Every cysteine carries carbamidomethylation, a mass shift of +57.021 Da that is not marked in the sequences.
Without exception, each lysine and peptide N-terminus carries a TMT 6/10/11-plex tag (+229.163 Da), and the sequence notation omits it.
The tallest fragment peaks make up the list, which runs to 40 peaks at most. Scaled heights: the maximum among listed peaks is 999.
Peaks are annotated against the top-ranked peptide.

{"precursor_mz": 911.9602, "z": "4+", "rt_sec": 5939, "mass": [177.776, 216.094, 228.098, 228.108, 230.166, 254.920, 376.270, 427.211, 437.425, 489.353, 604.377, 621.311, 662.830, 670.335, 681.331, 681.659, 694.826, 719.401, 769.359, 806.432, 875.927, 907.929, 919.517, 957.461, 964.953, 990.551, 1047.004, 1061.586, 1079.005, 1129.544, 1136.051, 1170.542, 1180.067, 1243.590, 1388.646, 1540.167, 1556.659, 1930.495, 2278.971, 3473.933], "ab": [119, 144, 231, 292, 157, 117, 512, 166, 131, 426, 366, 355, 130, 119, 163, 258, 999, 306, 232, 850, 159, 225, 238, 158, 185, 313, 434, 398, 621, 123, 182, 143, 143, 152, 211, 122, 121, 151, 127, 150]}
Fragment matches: y1 = 376.270; y2 = 489.353; y3 = 604.377; y4 = 719.401; y5 = 806.432; y6 = 919.517; y7 = 990.551; y8 = 1061.586; b10^2 = 621.311; b11 = 1388.646; b11^2 = 694.826; b15^2 = 907.929; b16^2 = 964.953; b18^2 = 1079.005; b20-17^2 = 1170.542; internal SQ = 216.094; internal PSLE = 427.211; cleaved tag = 230.166
Call: RSYSSSSGSLM(ox)PSLENLDLSQVAAISN(deam)DLK
Confidence in the match: fairly confident
Chemical formula: C149[13C]8H260N38[15N]2O56S
Theoretical neutral mass: 3643.8657 Da
Explained intensity: 63%
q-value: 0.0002
Protein match: Neurofilament light polypeptide (Nefl, P08551)
Neutral mass: 3643.812 Da

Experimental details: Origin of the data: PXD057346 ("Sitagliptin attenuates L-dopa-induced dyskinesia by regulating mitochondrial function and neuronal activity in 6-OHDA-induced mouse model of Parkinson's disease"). The origin of the sample is Mus musculus. The sample: run type: fraction series; material: striatum; mixed conditions: vehicle + L-dopa and sitagliptin + L-dopa; fraction: fraction 09. The enzyme used for digestion was trypsin. Spectra were recorded on Orbitrap Exploris 240 using HCD fragmentation.